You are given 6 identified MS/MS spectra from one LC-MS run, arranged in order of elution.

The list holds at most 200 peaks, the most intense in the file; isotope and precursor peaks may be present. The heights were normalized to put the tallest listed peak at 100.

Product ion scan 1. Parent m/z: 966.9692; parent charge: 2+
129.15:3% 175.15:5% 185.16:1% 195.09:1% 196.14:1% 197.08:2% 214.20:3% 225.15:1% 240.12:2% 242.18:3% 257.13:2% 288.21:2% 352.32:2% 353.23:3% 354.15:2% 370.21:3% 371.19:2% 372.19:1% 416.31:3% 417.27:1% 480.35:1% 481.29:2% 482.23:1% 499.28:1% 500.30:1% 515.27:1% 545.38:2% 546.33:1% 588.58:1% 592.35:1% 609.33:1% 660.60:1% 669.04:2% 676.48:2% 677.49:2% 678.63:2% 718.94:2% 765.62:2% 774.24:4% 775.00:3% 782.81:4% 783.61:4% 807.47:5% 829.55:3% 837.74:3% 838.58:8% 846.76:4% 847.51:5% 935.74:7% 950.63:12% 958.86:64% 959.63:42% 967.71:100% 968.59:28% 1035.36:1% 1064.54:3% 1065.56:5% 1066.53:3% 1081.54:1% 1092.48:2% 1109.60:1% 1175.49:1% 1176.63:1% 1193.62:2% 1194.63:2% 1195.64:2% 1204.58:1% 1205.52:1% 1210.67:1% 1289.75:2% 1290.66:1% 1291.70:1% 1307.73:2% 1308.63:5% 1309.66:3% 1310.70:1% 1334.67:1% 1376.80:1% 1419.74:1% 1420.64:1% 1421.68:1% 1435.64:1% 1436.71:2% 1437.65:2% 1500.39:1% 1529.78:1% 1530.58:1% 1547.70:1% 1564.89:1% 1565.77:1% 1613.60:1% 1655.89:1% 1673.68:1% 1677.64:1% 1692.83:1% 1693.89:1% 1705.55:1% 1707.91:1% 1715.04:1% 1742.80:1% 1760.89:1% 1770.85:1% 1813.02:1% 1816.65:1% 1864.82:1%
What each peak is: 175.15 y1 +R, 288.21 y2 +I, 416.31 y3 +Q, 545.38 y4 +E, 676.48 y5 +M, 807.47 y6 +M, 1064.54 y8 +KE, 1193.62 y9 +E, 1307.73 y10 +N, 242.18 b2 +QL, 370.21 b3 +Q, 1289.75 y10-H2O, 352.32 b3-H2O, 353.23 b3-NH3, 481.29 b4-NH3, 609.33 b5-NH3, 1109.60 b9-NH3, 214.20 a2, 958.86 precursor-NH3^2, 417.27 y3 M+1, 546.33 y4 M+1
Peptide candidates:
1) QLQQQNEKEMMEQIR: 99%
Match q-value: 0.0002

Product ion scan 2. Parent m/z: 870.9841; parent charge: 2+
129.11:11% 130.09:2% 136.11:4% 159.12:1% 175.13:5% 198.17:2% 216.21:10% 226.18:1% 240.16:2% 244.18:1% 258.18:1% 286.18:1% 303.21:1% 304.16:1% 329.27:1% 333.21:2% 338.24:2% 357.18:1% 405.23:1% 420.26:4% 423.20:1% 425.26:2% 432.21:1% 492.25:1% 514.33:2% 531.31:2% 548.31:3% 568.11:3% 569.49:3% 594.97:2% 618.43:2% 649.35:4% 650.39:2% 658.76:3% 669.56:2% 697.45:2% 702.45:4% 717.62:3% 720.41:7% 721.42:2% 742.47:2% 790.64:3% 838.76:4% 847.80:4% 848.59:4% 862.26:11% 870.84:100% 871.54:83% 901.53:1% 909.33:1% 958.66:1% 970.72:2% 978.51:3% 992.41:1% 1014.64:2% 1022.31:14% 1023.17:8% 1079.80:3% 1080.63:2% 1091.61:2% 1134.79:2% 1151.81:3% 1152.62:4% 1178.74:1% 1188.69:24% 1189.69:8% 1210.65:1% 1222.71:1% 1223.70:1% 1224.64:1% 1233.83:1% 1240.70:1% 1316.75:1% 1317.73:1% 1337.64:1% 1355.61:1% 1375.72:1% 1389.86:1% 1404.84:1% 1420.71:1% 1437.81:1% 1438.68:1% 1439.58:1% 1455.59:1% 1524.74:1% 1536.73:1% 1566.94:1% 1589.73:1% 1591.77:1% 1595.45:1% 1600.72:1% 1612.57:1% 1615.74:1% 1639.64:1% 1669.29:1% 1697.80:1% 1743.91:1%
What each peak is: 175.13 y1 +R, 303.21 y2 +K, 531.31 y4 +NN, 618.43 y5 +S, 717.62 y6 +V, 978.51 y9 +SSS, 1091.61 y10 +L, 1188.69 y11 +P, 594.97 y11^2, 1316.75 y12 +K, 658.76 y12^2, 702.45 y13^2 +S, 338.24 b3 +(pyro)-QLI, 425.26 b4 +S, 1210.65 b12, 1438.68 b14 +NN, 1566.94 b15 +K, 286.18 y2-NH3, 514.33 y4-NH3, 1420.71 b14-H2O, 862.26 precursor-H2O^2, 1189.69 y11 M+1, 1439.58 b14 M+1
Peptide candidates:
1) (pyro)-QLISKPLSSSVSNNKR: 99%
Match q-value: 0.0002

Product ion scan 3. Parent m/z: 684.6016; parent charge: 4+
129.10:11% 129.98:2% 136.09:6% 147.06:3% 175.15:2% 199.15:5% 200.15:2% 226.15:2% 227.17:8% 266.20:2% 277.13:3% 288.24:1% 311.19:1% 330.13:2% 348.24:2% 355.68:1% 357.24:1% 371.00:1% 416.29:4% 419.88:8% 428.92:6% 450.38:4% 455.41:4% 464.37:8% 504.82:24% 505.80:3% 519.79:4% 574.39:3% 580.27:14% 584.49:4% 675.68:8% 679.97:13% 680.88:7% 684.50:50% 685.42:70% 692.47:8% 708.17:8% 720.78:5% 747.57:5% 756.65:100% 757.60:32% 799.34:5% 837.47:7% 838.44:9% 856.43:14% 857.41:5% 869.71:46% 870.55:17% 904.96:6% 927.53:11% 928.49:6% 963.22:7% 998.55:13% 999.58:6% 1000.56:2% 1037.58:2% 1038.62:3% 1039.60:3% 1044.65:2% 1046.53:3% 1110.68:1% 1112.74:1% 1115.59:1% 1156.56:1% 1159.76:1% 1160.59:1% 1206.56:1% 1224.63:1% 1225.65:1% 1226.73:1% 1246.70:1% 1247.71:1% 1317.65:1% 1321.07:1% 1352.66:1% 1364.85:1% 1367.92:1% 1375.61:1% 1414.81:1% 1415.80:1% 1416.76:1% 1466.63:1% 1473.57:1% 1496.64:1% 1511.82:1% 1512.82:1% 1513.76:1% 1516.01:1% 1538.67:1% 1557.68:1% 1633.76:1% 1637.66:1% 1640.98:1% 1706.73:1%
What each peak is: 147.06 y1 +K, 1046.53 y9, 708.17 y13^2, 756.65 y14^2 +P, 504.82 y14^3, 869.71 y16^2 +PE, 904.96 y17^2 +A, 584.49 b6, 856.43 b10, 428.92 b10^2, 927.53 b11 +A, 998.55 b12 +A, 129.10 y1-H2O, 747.57 y14-H2O^2, 838.44 b10-H2O, 419.88 b10-H2O^2, 580.27 y16^3 or y10^2, 857.41 b10 M+1, 928.49 b11 M+1, 999.58 b12 M+1
Peptide candidates:
1) KPDVSGSGAGAAPEPPASLLEPSRETSK: 90%
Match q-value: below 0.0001

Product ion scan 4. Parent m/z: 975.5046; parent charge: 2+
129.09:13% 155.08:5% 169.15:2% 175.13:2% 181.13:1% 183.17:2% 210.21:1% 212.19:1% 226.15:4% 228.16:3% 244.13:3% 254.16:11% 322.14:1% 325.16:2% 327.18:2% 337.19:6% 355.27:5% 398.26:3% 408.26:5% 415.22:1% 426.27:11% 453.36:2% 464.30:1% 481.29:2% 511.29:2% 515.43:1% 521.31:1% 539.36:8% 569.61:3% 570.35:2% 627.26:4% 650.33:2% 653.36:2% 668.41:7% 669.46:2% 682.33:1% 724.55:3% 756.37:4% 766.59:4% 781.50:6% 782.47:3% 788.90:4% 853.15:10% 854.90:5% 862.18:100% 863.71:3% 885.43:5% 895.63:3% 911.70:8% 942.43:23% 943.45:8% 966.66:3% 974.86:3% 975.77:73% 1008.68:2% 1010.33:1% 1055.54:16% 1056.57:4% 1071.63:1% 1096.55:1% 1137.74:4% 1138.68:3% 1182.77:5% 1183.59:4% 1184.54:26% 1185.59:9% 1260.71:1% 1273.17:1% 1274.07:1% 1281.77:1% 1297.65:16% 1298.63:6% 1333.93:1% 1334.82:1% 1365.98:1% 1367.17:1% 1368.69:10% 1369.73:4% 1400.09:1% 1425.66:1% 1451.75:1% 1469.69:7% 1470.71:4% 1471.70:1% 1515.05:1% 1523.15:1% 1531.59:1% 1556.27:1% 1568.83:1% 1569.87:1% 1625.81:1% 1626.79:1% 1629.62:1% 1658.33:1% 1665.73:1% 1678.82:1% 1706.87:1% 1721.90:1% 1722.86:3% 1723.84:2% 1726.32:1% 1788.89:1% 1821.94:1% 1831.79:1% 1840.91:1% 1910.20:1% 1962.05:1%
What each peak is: 175.13 y1 +R, 627.26 y5, 756.37 y6 +E, 885.43 y7 +E, 942.43 y8 +G, 1055.54 y9 +L, 1184.54 y10 +E, 1297.65 y11 +I, 1368.69 y12 +A, 1469.69 y13 +T, 1722.86 y16 +PGV, 862.18 y16^2, 911.70 y17^2 +V, 228.16 b2 +KV, 481.29 b5 +PGV, 766.59 b8 +TAI, 895.63 b9 +E, 1008.68 b10 +L, 853.15 y16-H2O^2, 453.36 a5, 966.66 precursor-H2O^2, 943.45 y8 M+1, 1056.57 y9 M+1, 1185.59 y10 M+1, 1298.63 y11 M+1, 1369.73 y12 M+1, 1470.71 y13 M+1, 1723.84 y16 M+1
Peptide candidates:
1) KVPGVTAIELGEETCTFR: 99%
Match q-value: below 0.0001

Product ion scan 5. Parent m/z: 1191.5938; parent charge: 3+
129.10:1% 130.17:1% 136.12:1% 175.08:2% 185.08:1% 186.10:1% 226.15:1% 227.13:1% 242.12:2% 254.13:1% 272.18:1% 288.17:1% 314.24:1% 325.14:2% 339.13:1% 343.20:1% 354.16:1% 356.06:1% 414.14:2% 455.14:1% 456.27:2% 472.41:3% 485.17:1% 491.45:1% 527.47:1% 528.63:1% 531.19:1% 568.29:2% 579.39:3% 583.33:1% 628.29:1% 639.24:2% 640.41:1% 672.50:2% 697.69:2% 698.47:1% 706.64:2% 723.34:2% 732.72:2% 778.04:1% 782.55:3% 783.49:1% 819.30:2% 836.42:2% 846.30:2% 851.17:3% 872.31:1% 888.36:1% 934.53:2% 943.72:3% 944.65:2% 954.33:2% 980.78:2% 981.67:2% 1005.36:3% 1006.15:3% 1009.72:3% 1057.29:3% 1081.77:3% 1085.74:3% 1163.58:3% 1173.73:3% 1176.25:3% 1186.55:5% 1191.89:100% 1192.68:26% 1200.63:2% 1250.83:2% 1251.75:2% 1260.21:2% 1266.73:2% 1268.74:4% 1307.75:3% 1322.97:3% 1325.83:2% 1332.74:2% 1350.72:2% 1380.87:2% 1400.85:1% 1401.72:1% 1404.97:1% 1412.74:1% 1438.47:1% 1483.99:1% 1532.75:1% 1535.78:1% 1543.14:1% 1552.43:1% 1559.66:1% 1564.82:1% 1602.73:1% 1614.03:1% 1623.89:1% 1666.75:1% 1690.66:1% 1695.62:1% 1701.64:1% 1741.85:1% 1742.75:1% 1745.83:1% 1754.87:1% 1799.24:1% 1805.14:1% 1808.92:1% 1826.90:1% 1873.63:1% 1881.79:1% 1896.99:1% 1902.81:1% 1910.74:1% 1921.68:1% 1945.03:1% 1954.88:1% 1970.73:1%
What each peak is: 175.08 y1 +R, 288.17 y2 +L, 456.27 y4 +PA, 706.64 y12^2, 1741.85 y16, 1005.36 y18^2 +HM, 1268.74 y23^2, 846.30 y23^3, 185.08 b2 +AL, 782.55 b14^2, 851.17 b15^2 +H, 980.78 b17^2 +ME, 1009.72 b18^2 +G, 1081.77 b20^2 +SG, 1266.73 b23^2 +QEL, 1322.97 b24^2 +L, 1380.87 b25^2 +D, 1438.47 b26^2 +D, 1559.66 b28^2 +LE, 272.18 a3, 1535.78 a14
Peptide candidates:
1) ALDTTRHELPMQAVHMEGSGQELLDDLEPALR: 90%
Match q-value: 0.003

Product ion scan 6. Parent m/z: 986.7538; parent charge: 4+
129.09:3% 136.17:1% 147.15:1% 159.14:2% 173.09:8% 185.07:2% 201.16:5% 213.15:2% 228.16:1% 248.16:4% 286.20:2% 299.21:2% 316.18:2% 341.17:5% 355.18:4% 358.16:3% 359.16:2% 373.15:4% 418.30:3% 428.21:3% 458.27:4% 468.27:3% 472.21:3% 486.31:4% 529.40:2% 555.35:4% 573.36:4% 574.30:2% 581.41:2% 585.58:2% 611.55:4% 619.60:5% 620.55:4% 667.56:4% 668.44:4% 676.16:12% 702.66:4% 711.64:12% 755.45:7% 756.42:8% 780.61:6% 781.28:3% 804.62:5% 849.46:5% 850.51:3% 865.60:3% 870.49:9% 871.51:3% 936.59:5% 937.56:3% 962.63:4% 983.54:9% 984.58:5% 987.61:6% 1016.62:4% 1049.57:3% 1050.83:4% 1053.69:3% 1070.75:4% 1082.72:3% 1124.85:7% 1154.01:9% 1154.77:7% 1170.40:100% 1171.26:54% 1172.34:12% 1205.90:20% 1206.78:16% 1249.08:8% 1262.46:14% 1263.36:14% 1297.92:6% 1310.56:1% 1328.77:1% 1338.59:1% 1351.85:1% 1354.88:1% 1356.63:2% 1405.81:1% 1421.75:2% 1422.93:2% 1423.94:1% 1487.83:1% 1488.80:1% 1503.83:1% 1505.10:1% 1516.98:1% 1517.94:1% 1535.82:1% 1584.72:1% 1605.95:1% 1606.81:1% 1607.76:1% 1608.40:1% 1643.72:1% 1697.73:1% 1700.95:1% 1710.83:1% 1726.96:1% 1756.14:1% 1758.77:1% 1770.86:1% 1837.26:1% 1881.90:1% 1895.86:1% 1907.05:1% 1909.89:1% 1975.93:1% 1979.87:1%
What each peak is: 248.16 y2 +TK, 418.30 y4 +GI, 581.41 y5 +Y, 755.45 y7 +SS, 870.49 y8 +D, 983.54 y9 +L, 1082.72 y10 +V, 1170.40 y22^2, 780.61 y22^3, 1205.90 y23^2 +A, 1262.46 y24^2 +L, 1297.92 y25^2 +A, 865.60 y25^3, 1124.85 y32^3, 1154.01 y33^3 +S, 201.16 b2 +SI, 316.18 b3 +D, 373.15 b4 +G, 486.31 b5 +L, 573.36 b6 +S, 619.60 b12^2, 1421.75 b14 +LA, 711.64 b14^2, 129.09 y1-H2O, 355.18 b4-H2O, 468.27 b5-H2O, 555.35 b6-H2O, 1422.93 b28-H2O^2, 173.09 a2, 458.27 a5, 676.16 b13^2 or y19^3, 871.51 y8 M+1, 984.58 y9 M+1
Peptide candidates:
1) SIDGLSPDKPLNLALAPCNSTGREPDLSVLDSSYGITK: 99%
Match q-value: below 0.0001

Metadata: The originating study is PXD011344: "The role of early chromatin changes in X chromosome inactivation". Source organism: Mus musculus. The study examines the order of chromatin and transcription changes during X chromosome loss of activity, induced by doxycycline-driven Xist expression in female mouse embryonic stem cells. To find HDAC3 interaction partners, anti-FLAG immunoprecipitations from endogenously 3xFLAG-tagged HDAC3 cells were compared with untagged parental cells by label-free mass spectrometry, in five replicates each. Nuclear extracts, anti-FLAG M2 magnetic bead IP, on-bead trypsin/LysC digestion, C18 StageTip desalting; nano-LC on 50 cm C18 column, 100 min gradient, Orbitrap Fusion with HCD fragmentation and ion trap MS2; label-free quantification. Conditions of this sample: strain: TX1072 female embryonic stem cell line or derived clone; material: embryonic stem cell nuclear extract; extract: anti-FLAG immunoprecipitation, on-bead digest. Proteolysis: trypsin. Run on Orbitrap Fusion, fragmented with HCD. The fragment scans are low resolution (about ±0.5 m/z).